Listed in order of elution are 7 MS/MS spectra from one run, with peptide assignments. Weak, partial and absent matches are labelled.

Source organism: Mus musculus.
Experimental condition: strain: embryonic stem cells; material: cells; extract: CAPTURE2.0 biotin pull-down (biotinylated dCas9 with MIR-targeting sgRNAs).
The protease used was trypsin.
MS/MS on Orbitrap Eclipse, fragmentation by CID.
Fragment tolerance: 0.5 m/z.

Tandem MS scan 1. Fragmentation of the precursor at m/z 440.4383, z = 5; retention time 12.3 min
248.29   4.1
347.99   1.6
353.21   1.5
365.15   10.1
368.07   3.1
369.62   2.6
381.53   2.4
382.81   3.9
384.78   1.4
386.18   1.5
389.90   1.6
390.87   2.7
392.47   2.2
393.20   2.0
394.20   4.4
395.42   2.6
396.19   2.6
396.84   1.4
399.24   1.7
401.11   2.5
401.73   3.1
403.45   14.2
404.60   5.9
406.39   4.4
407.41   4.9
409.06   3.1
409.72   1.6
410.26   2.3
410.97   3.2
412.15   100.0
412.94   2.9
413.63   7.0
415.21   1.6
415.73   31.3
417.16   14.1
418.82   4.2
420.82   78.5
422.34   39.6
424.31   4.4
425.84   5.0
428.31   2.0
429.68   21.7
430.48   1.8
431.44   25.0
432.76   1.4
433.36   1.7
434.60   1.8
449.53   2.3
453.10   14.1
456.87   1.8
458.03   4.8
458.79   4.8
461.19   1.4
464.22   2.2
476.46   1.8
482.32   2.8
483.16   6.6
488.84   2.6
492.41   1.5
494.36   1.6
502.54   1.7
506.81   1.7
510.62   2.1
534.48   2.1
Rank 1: unidentified

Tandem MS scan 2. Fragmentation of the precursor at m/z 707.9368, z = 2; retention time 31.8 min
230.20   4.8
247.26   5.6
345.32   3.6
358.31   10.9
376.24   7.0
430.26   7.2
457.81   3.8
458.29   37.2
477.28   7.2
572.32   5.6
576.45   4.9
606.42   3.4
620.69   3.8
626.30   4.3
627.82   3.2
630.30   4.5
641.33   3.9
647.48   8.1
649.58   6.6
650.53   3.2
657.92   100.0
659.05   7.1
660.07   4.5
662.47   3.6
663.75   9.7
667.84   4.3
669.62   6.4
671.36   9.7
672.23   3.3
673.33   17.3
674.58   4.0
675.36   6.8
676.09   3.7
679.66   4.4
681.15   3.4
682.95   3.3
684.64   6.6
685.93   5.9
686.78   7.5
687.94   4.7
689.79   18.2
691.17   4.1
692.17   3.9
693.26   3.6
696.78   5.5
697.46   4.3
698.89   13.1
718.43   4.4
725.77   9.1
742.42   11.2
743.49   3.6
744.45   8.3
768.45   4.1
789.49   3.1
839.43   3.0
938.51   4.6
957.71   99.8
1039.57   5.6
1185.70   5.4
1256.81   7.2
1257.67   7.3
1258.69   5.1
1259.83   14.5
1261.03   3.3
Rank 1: [TMT6plex]-QTTSPVPVK[TMT6plex] (prob. 55%)
Explained peaks: 358.31 is b1+, 376.24 is y1+, 458.29 is y2-NH3+, 572.32 is y3+, 630.30 is b4-NH3+, 647.48 is b4+, 671.36 is y4+, 672.23 is y4+ M+1, 698.89 is precursor-H2O++, 744.45 is b5+, 768.45 is y5+

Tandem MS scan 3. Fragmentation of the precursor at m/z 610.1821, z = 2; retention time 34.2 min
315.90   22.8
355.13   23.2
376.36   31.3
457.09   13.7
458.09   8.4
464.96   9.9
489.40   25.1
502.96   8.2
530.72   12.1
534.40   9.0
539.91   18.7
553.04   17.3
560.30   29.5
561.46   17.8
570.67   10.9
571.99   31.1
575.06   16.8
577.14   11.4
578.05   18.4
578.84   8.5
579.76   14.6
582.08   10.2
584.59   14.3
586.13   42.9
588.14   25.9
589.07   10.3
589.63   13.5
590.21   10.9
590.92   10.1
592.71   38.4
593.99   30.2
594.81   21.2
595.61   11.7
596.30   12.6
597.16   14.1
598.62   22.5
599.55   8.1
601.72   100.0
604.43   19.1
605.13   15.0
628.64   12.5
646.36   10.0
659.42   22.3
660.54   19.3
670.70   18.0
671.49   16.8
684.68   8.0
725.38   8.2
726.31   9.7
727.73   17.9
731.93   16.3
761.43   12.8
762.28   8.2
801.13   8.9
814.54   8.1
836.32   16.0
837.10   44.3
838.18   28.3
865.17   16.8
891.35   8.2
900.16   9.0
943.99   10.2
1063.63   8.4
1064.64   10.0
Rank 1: no confident match

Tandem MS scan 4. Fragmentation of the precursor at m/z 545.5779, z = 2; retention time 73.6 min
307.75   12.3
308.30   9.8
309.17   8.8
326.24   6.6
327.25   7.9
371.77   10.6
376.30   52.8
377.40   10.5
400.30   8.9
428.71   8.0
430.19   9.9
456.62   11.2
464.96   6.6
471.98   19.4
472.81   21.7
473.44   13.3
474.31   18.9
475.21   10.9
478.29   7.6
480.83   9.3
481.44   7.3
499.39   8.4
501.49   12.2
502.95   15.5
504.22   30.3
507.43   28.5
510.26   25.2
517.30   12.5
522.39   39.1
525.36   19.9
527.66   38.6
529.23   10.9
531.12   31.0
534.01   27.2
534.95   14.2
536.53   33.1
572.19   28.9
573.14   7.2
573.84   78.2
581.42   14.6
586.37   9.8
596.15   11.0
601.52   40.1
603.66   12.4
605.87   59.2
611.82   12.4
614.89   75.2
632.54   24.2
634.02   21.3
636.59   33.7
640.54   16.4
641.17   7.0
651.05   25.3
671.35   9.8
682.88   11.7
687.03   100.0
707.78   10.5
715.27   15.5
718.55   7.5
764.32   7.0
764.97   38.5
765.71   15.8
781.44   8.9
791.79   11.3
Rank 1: not identified

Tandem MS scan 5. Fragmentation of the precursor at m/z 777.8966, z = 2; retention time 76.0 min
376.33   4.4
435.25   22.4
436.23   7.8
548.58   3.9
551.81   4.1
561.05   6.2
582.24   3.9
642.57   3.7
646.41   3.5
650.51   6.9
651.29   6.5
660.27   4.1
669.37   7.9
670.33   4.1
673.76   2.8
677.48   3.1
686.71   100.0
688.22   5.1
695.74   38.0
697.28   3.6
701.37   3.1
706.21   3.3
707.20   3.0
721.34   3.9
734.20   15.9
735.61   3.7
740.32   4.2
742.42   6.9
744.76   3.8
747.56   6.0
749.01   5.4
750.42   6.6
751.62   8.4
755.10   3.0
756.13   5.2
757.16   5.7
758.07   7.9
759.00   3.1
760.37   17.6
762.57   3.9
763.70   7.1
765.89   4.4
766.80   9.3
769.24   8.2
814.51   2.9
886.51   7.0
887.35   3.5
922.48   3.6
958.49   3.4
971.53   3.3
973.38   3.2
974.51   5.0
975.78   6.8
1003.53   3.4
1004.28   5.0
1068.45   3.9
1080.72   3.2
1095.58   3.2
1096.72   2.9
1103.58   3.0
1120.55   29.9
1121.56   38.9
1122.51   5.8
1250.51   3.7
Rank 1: no peptide assigned

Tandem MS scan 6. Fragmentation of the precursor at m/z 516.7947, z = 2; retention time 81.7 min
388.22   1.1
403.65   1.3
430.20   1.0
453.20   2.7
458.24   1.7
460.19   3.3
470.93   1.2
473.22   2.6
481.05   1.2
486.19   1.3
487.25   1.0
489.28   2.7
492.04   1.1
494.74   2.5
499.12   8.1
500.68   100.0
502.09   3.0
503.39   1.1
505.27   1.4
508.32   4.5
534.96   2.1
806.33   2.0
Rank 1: no confident match

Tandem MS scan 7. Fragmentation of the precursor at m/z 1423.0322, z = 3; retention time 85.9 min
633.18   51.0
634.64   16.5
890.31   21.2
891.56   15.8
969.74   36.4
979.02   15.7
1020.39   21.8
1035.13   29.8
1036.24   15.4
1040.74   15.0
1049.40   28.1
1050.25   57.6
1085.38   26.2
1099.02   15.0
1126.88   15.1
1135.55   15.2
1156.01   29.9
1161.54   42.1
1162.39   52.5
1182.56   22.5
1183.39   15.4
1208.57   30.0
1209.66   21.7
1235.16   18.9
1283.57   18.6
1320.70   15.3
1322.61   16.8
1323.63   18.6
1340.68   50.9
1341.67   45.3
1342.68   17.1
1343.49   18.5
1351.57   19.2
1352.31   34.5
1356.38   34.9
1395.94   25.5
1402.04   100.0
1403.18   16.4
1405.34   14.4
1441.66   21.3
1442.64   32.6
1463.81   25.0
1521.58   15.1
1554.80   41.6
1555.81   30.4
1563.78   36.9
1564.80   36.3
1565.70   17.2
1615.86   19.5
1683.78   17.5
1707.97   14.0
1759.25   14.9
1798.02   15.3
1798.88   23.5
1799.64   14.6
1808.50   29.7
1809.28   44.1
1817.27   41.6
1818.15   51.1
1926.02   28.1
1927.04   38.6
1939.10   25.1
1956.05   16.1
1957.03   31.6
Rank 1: no confident match